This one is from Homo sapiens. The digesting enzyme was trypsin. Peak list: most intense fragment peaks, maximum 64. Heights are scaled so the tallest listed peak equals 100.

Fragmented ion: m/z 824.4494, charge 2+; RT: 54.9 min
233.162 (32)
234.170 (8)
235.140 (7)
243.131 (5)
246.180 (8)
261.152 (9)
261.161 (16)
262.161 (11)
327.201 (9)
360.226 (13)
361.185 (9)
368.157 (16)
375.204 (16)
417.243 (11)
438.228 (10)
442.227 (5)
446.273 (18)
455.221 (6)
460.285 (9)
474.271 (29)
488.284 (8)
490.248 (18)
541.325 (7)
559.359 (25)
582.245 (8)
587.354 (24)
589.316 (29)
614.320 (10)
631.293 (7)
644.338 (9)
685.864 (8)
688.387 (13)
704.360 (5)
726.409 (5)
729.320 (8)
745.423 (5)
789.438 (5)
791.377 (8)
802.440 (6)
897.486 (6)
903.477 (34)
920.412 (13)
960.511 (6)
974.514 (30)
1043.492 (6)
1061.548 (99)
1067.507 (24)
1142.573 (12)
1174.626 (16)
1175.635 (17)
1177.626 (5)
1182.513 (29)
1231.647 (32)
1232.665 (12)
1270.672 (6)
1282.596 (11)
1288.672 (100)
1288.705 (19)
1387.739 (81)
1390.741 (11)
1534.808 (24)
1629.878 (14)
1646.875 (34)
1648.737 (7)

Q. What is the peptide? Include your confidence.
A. IFVGGLSANTVVEDVK
Reliability: firm, 99%

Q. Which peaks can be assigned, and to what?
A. 233.162: a(2) | 246.180: y(2) | 261.161: b(2) | 327.201: int. VGGL | 360.226: b(3) | 361.185: int. FVGG | 417.243: b(4) | 446.273: a(5) | 474.271: b(5) | 490.248: y(4) | 559.359: a(6) | 587.354: b(6) | 589.316: y(5) | 685.864: y(14)-NH3++ | 688.387: y(6) | 745.423: b(8) | 789.438: y(7) | 903.477: y(8) | 960.511: b(10) | 974.514: y(9) | 1061.548: y(10) | 1174.626: y(11) | 1175.635: y(11) isotope | 1231.647: y(12) | 1270.672: b(13)-NH3 | 1288.672: y(13) | 1387.739: y(14) | 1534.808: y(15)

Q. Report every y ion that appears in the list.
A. y2, y4, y5, y6, y7, y8, y9, y10, y11, y12, y13, y14 and y15.

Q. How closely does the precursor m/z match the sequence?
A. The theoretical value, m/z 824.4512, yields a relative error of -2.2 ppm.